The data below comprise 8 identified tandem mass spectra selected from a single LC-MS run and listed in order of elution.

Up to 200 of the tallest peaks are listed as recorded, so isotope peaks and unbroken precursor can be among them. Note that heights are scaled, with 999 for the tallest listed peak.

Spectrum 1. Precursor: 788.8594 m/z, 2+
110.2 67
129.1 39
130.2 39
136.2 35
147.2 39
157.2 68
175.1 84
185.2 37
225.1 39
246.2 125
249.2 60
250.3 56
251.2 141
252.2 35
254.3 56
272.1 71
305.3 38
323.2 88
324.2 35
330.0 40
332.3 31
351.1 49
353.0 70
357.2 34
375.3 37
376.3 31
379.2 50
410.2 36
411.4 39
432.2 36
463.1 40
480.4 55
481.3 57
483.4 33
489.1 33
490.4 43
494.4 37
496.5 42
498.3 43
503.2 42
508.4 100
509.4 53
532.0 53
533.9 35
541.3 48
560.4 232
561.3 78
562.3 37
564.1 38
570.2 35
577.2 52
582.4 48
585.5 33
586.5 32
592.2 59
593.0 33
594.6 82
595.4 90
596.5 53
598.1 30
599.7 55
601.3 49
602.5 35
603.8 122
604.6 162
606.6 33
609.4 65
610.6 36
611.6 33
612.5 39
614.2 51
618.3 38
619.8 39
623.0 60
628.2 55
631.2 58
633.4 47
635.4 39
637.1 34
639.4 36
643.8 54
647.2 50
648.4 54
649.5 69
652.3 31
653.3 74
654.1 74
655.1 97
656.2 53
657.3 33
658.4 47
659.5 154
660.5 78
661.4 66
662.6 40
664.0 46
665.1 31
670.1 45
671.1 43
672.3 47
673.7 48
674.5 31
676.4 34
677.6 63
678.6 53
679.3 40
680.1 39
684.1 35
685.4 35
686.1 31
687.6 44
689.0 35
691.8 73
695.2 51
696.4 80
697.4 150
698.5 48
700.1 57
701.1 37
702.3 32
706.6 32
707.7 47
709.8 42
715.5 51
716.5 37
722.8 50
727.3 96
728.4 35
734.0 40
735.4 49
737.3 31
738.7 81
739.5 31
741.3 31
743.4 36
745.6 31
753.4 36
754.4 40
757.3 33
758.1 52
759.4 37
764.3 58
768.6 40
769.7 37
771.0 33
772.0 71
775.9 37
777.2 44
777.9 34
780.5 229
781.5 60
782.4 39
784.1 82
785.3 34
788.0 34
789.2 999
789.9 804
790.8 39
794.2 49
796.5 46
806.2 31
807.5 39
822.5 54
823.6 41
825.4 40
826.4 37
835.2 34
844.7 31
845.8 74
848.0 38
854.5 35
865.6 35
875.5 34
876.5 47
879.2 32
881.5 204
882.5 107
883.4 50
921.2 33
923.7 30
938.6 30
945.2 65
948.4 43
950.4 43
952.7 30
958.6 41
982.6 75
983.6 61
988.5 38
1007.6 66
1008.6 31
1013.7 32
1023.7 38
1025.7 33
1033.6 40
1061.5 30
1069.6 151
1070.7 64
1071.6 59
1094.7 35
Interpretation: AISVHSTPEGCSSACK (90%)
Protein: Insulin-like growth factor 2 mRNA-binding protein 1 (IGF2BP1, Q9NZI8)
Peaks accounted for: 147.2 y1 +K; 881.5 y9; 982.6 y10 +T; 1069.6 y11 +S; 603.8 y12^2 +H; 653.3 y13^2 +V; 185.2 b2 +AI; 272.1 b3 +S; 508.4 b5 +VH; 595.4 b6 +S; 696.4 b7 +T; 254.3 b3-18; 157.2 a2; 110.2 imm(H); 882.5 y9 13C; 1070.7 y11 13C

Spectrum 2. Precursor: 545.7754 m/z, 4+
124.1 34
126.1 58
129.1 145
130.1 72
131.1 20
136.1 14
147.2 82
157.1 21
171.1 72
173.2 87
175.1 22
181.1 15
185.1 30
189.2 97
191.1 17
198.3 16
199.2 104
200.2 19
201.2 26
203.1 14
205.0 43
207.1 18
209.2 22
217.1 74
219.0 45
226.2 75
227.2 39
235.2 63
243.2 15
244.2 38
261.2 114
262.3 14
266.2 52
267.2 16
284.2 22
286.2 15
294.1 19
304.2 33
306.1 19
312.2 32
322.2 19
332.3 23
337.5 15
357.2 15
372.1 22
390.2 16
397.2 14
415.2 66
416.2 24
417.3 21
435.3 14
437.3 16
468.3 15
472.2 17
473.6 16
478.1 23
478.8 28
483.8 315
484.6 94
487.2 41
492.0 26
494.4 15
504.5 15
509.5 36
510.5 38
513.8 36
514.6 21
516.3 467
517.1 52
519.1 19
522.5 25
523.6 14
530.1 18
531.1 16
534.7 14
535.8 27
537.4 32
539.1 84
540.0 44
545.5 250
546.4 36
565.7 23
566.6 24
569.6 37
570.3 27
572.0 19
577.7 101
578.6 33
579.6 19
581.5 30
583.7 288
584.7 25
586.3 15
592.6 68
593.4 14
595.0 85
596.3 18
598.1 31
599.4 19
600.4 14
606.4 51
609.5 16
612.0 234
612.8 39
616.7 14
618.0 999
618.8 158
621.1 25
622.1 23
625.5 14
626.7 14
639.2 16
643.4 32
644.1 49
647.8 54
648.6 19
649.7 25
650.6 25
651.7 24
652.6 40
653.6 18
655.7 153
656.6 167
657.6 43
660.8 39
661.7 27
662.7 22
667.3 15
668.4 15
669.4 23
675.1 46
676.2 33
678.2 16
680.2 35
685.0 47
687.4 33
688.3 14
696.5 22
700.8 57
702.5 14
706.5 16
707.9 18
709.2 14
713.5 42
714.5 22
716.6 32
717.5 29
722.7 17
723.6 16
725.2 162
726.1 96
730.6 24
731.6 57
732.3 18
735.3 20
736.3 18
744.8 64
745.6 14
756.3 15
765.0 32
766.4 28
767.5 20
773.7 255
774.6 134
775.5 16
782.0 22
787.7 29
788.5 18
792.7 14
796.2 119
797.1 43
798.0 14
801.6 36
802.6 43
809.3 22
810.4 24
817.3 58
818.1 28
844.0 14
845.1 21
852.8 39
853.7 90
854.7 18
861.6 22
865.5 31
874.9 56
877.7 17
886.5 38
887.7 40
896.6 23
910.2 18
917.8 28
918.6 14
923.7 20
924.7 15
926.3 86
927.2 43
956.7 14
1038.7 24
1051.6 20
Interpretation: ESLCDSPHQNLSRPLLENK (90%)
Protein: U2 snRNP-associated SURP motif-containing protein (U2SURP, O15042)
Peaks accounted for: 147.2 y1 +K; 261.2 y2 +N; 713.5 y6; 725.2 y12^2; 483.8 y12^3; 773.7 y13^2 +P; 516.3 y13^3; 926.3 y16^2 +CDS; 618.0 y16^3; 217.1 b2 +ES; 129.1 y1-18; 199.2 b2-18; 189.2 a2; 656.6 y11^2 or b12^2; 714.5 y6 13C

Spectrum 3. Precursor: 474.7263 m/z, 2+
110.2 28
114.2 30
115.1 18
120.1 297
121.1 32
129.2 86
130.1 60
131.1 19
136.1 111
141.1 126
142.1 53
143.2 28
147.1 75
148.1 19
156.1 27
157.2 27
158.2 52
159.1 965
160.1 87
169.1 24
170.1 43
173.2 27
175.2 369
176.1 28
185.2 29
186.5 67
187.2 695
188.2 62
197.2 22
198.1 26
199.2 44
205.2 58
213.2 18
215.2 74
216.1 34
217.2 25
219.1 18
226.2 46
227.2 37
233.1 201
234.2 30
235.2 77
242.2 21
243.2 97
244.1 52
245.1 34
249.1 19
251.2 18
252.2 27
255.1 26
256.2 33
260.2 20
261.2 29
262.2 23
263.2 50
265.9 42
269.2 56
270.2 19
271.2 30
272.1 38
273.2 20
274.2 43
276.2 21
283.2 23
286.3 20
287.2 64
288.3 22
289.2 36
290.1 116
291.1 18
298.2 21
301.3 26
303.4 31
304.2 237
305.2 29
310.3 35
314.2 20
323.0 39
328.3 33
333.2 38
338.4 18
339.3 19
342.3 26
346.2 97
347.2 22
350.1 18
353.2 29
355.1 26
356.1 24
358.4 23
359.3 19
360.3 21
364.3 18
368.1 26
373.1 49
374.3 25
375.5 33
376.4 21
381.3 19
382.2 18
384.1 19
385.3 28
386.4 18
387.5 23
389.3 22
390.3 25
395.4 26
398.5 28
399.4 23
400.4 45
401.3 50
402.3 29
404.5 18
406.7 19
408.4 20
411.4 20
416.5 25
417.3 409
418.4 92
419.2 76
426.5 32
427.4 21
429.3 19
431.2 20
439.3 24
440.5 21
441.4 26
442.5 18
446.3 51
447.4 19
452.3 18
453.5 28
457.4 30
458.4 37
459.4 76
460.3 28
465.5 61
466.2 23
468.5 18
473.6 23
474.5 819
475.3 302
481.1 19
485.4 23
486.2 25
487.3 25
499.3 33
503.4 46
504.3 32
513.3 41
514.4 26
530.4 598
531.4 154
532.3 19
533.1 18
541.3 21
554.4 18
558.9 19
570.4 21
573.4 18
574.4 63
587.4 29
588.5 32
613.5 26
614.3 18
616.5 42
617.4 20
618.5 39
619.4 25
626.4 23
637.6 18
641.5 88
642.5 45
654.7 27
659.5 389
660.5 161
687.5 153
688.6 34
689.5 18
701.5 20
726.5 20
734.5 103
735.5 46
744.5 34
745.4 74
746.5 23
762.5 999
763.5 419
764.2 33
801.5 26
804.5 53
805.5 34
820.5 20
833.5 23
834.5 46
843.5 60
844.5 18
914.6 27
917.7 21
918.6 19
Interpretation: DACELIER (90%)
Protein: Translation machinery-associated protein 16 (TMA16, Q96EY4)
Peaks accounted for: 175.2 y1 +R; 304.2 y2 +E; 417.3 y3 +I; 530.4 y4 +L; 659.5 y5 +E; 762.5 y6 +C; 833.5 y7 +A; 187.2 b2 +DA; 290.1 b3 +C; 641.5 y5-18; 169.1 b2-18; 272.1 b3-18; 159.1 a2; 418.4 y3 13C; 531.4 y4 13C; 660.5 y5 13C; 763.5 y6 13C

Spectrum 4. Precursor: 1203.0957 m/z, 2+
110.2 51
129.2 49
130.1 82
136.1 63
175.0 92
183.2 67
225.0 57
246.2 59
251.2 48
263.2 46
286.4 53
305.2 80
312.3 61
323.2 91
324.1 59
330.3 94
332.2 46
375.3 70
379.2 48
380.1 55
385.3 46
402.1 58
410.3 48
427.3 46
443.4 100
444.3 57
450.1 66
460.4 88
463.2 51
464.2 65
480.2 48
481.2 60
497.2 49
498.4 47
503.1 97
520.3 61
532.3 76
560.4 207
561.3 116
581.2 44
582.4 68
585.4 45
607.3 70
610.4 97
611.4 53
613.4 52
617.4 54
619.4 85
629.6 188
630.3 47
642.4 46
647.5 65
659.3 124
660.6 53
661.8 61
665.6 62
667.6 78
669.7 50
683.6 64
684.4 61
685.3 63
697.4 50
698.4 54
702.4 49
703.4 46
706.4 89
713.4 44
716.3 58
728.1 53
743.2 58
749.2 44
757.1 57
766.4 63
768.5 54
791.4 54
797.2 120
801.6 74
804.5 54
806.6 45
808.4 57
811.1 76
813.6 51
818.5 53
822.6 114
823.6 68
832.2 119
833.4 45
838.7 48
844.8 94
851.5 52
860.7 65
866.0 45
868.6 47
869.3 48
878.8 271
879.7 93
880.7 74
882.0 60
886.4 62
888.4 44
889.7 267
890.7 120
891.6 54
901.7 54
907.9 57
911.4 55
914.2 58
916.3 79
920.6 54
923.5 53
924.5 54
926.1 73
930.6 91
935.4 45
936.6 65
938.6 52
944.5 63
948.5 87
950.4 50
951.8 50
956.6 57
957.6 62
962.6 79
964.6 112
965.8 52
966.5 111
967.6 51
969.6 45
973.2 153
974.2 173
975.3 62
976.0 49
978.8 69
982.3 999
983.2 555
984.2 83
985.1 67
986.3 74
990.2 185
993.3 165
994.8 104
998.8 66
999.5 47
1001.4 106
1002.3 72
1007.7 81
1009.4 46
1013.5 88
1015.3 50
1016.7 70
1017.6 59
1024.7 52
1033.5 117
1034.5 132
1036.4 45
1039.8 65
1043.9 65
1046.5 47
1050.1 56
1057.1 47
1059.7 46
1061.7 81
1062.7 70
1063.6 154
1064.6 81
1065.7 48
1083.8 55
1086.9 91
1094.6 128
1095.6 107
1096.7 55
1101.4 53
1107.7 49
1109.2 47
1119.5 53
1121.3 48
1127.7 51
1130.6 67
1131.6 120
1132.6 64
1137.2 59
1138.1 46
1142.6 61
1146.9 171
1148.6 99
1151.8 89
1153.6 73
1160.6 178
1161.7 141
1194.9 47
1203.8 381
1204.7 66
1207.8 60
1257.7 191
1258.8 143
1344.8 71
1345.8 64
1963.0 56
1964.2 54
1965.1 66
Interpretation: IPMTPTSSFVSPPPPTASPHSNR (90%)
PTMs: none | Formula: C106H165N29O33S | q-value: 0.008 | Protein: Interferon regulatory factor 2-binding protein 2 (IRF2BP2, Q7Z5L9)
Peaks accounted for: 175.0 y1 +R; 610.4 y5; 697.4 y6 +S; 768.5 y7 +A; 966.5 y9 +PT; 1063.6 y10 +P; 1160.6 y11 +P; 1257.7 y12 +P; 629.6 y12^2; 1344.8 y13 +S; 1963.0 y19; 982.3 y19^2; 1146.9 y22^2 +PMT; 443.4 b4; 962.6 b9; 1061.7 b10 +V; 1148.6 b11 +S; 851.5 y8-18; 948.5 y9-18; 973.2 y19-18^2; 944.5 b9-18; 1130.6 b11-18; 183.2 a2; 613.4 a6; 1033.5 a10; 110.2 imm(H); 967.6 y9 13C; 1062.7 b10 13C; 1064.6 y10 13C; 1161.7 y11 13C; 1258.8 y12 13C; 1345.8 y13 13C; 1964.2 y19 13C

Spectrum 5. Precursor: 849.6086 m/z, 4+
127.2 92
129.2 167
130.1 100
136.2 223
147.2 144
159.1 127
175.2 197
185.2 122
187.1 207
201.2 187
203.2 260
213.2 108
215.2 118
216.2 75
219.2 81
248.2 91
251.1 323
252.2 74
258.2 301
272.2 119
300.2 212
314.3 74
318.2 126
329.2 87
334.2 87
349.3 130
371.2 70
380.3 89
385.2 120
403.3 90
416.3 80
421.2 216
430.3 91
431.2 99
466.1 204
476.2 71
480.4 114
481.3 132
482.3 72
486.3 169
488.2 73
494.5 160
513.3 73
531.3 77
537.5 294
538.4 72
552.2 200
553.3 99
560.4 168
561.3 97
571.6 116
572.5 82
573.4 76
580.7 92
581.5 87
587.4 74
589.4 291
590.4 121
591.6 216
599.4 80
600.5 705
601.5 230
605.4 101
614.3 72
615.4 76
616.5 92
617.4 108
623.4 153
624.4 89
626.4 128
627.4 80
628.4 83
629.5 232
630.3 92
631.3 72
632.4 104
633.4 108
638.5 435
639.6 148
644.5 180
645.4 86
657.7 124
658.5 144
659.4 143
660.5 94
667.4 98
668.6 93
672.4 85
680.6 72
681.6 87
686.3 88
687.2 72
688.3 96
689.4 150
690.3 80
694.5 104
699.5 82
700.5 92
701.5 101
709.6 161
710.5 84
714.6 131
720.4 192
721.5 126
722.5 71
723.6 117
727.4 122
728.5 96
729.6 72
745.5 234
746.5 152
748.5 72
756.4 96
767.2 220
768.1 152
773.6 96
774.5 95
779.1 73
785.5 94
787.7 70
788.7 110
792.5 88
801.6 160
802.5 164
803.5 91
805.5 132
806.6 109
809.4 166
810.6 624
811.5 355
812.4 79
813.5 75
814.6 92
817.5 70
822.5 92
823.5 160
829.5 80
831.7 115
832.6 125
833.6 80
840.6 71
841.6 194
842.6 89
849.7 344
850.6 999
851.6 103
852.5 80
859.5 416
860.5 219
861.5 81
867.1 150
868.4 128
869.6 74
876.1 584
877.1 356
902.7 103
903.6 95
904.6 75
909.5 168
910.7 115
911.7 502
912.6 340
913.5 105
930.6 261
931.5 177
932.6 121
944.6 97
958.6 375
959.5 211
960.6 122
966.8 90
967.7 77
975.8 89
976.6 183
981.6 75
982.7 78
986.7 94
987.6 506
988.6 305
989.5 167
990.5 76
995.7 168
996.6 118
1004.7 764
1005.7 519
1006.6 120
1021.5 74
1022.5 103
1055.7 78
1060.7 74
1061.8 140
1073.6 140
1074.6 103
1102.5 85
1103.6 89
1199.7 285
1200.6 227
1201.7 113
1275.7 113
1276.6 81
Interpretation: IEHTYTGGVDSDLGEAMSDCDPDGPLMCHTTK (90%)
Protein: 116 kDa U5 small nuclear ribonucleoprotein component (EFTUD2, Q15029)
Peaks accounted for: 147.2 y1 +K; 248.2 y2 +T; 349.3 y3 +T; 486.3 y4 +H; 589.4 y5 +C; 720.4 y6 +M; 930.6 y8 +PL; 987.6 y9 +G; 1102.5 y10 +D; 1199.7 y11 +P; 600.5 y11^2; 810.6 y15^2; 876.1 y16^2 +M; 911.7 y17^2 +A; 1004.7 y19^2 +GE; 380.3 b3 +IEH; 481.3 b4 +T; 644.5 b5 +Y; 745.5 b6 +T; 802.5 b7 +G; 859.5 b8 +G; 958.6 b9 +V; 1073.6 b10 +D; 537.5 b10^2; 1275.7 b12 +SD; 638.5 b12^2; 823.5 b16^2; 626.4 b5-18; 727.4 b6-18; 215.2 a2; 136.2 imm(Y); 590.4 y5 13C; 645.4 b5 13C; 803.5 b7 13C; 860.5 b8 13C; 931.5 y8 13C; 959.5 b9 13C; 988.6 y9 13C; 1074.6 b10 13C; 1200.6 y11 13C; 1276.6 b12 13C

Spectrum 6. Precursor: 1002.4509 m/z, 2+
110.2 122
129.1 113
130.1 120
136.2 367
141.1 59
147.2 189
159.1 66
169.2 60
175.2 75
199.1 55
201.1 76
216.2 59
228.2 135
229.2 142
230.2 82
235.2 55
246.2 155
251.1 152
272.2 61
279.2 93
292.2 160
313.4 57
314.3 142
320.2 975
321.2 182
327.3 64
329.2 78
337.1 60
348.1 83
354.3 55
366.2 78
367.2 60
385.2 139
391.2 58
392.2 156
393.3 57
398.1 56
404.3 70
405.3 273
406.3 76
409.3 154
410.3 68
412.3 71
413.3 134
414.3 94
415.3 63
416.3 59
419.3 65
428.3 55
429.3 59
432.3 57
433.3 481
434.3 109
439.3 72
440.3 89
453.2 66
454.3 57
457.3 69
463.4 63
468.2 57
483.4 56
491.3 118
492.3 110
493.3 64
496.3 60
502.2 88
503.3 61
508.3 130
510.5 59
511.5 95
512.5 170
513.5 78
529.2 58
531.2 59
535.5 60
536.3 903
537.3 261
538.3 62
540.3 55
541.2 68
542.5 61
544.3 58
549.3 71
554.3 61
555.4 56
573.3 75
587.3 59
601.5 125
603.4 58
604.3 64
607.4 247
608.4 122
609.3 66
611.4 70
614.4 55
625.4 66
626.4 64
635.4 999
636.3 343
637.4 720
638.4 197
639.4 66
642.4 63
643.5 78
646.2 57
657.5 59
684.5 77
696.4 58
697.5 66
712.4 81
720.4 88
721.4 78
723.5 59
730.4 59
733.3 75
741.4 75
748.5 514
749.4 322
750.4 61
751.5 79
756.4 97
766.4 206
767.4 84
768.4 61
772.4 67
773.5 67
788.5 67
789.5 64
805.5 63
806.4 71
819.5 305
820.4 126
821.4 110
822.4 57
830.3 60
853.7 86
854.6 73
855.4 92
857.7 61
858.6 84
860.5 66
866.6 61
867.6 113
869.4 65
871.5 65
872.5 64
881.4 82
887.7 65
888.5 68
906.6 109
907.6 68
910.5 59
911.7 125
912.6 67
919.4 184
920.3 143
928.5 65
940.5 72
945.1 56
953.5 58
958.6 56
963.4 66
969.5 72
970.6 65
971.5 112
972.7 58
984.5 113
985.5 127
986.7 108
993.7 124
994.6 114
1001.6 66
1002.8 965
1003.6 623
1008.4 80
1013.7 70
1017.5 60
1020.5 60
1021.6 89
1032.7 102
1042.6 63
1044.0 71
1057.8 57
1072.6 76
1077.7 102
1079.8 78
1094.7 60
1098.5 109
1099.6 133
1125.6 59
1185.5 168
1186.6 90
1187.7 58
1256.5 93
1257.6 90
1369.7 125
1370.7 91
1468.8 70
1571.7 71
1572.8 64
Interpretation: [-17.0265]-QAHLCVLASNCDEPMYVK (90%)
Protein: Small ribosomal subunit protein eS12 (RPS12, P25398)
Peaks accounted for: 147.2 y1 +K; 246.2 y2 +V; 409.3 y3 +Y; 540.3 y4 +M; 637.4 y5 +P; 766.4 y6 +E; 881.4 y7 +D; 984.5 y8 +C; 1098.5 y9 +N; 1185.5 y10 +S; 1256.5 y11 +A; 1369.7 y12 +L; 1468.8 y13 +V; 1571.7 y14 +C; 911.7 y16^2 +HL; 320.2 b3 +[-17.0265]-QAH; 433.3 b4 +L; 536.3 b5 +C; 635.4 b6 +V; 748.5 b7 +L; 819.5 b8 +A; 906.6 b9 +S; 1020.5 b10 +N; 129.1 y1-18; 130.1 y1-17; 228.2 y2-18; 229.2 y2-17; 392.2 y3-17; 730.4 b7-18; 888.5 b9-18; 292.2 a3; 405.3 a4; 508.3 a5; 607.4 a6; 720.4 a7; 993.7 prec-18^2; 110.2 imm(H); 136.2 imm(Y); 393.3 y3-17 13C; 434.3 b4 13C; 537.3 b5 13C; 636.3 b6 13C; 638.4 y5 13C; 749.4 b7 13C; 767.4 y6 13C; 820.4 b8 13C; 907.6 b9 13C; 1186.6 y10 13C; 1257.6 y11 13C; 1370.7 y12 13C; 1572.8 y14 13C

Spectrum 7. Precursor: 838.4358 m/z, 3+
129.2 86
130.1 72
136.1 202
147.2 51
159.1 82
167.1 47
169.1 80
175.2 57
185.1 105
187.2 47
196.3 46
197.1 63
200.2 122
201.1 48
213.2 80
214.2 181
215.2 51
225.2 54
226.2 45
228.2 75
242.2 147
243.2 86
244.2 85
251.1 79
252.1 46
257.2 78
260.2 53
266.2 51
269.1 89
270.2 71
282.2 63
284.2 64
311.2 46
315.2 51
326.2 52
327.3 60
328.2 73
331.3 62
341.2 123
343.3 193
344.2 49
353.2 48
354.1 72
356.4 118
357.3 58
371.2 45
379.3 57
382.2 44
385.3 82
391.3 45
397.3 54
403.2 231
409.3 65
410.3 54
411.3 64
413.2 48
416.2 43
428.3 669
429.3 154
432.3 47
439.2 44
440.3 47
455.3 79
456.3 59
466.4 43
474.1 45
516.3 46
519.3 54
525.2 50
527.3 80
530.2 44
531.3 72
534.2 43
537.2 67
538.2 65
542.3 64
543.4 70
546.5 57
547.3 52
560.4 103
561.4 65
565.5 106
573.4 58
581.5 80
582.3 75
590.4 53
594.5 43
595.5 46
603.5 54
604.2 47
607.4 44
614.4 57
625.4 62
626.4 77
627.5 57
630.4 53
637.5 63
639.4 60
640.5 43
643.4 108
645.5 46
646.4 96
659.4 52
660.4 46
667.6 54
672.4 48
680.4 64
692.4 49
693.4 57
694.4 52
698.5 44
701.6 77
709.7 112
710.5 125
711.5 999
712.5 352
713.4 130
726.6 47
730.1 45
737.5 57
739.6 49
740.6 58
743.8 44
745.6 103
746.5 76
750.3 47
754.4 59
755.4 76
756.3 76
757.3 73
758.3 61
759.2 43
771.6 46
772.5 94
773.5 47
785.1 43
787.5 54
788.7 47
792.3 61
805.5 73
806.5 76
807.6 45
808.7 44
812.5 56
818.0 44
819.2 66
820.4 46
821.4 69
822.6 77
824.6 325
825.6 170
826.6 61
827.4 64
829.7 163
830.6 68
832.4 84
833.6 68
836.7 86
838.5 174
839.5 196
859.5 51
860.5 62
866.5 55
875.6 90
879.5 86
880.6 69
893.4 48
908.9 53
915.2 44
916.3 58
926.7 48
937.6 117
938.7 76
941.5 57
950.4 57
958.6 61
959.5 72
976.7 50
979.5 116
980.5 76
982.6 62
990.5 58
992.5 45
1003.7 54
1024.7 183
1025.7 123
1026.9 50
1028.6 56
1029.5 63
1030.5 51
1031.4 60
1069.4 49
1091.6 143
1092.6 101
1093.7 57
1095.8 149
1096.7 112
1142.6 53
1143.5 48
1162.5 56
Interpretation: VIQNSTECTDAQQASLLPSVPALK (90%)
Protein: Isoform 6 of Ankyrin repeat and KH domain-containing protein 1 (ANKHD1, Q8IWZ3-6)
Peaks accounted for: 147.2 y1 +K; 331.3 y3 +AL; 428.3 y4 +P; 711.5 y7 +PSV; 356.4 y7^2; 824.6 y8 +L; 937.6 y9 +L; 1024.7 y10 +S; 1095.8 y11 +A; 213.2 b2 +VI; 341.2 b3 +Q; 455.3 b4 +N; 643.4 b6 +ST; 772.5 b7 +E; 1091.6 b10 +CTD; 1162.5 b11 +A; 709.7 b13^2 +QQ; 745.6 b14^2 +A; 129.2 y1-18; 242.2 y2-18; 185.1 a2; 832.4 prec-18^3; 429.3 y4 13C; 712.5 y7 13C; 773.5 b7 13C; 825.6 y8 13C; 938.7 y9 13C; 1025.7 y10 13C; 1092.6 b10 13C; 1096.7 y11 13C

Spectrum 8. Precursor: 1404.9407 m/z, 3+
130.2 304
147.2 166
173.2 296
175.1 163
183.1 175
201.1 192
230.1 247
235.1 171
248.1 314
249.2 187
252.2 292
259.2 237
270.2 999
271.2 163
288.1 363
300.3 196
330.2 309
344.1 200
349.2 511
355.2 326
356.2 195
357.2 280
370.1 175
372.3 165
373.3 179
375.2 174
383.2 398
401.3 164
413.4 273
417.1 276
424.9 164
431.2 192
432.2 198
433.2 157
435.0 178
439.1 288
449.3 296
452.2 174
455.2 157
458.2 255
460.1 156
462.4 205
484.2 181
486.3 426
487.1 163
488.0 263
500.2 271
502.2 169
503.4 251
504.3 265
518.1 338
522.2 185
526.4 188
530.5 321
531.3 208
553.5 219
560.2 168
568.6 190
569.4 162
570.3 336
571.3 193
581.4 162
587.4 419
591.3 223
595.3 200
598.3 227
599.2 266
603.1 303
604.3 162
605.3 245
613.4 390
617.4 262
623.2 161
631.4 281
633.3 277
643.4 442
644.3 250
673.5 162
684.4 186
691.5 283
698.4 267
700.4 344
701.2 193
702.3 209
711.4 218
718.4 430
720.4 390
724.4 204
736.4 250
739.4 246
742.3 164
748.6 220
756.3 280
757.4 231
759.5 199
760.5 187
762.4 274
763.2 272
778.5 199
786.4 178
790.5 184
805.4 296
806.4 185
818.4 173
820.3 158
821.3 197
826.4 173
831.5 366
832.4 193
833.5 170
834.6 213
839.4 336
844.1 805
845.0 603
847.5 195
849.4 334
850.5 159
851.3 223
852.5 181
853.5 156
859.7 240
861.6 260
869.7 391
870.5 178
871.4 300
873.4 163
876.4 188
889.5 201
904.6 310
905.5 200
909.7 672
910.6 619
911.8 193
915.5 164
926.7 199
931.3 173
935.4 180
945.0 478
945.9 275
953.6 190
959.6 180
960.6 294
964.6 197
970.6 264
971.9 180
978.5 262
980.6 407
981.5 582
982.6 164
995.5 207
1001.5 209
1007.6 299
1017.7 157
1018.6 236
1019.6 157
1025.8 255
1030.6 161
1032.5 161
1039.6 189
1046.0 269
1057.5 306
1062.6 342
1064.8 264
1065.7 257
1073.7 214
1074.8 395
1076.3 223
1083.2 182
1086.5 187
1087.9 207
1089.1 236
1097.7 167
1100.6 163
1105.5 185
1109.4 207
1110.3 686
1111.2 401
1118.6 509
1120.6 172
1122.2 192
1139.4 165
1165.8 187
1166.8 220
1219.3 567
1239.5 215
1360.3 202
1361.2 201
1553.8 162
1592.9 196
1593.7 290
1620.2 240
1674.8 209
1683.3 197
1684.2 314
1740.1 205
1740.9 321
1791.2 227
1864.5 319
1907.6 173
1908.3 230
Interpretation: ISSLSFTLEEEEEGGEEEEEAAMYEEEMEREEITTK (90%)
PTMs: none | Formula: C175H270N40O76S2 | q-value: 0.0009 | Protein: Protein FAM50A (FAM50A, Q14320)
Peaks accounted for: 147.2 y1 +K; 248.1 y2 +T; 349.2 y3 +T; 462.4 y4 +I; 591.3 y5 +E; 720.4 y6 +E; 876.4 y7 +R; 844.1 y13^2; 909.7 y14^2 +M; 945.0 y15^2 +A; 980.6 y16^2 +A; 1109.4 y18^2 +EE; 1360.3 y23^2; 1553.8 y26^2 +EEE; 201.1 b2 +IS; 288.1 b3 +S; 401.3 b4 +L; 736.4 b7 +SFT; 849.4 b8 +L; 978.5 b9 +E; 183.1 b2-18; 270.2 b3-18; 383.2 b4-18; 617.4 b6-18; 718.4 b7-18; 831.5 b8-18; 173.2 a2; 1118.6 b20-18^2 or y9-18; 832.4 b8-18 13C; 850.5 b8 13C

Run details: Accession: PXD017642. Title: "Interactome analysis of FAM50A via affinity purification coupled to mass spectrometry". The sample derives from Homo sapiens. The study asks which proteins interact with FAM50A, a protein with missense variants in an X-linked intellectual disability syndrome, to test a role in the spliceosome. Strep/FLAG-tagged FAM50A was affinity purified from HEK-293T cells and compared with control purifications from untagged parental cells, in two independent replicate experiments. Recorded for this sample: strain: HEK-293T/17; material: cells, whole-cell extract; extract: streptavidin affinity purification, on-bead tryptic digest. Digestion was done with trypsin. The fragmentation method was HCD, and the measurements were made on Orbitrap Fusion. Fragments were measured at unit resolution, so match them within 0.5 m/z.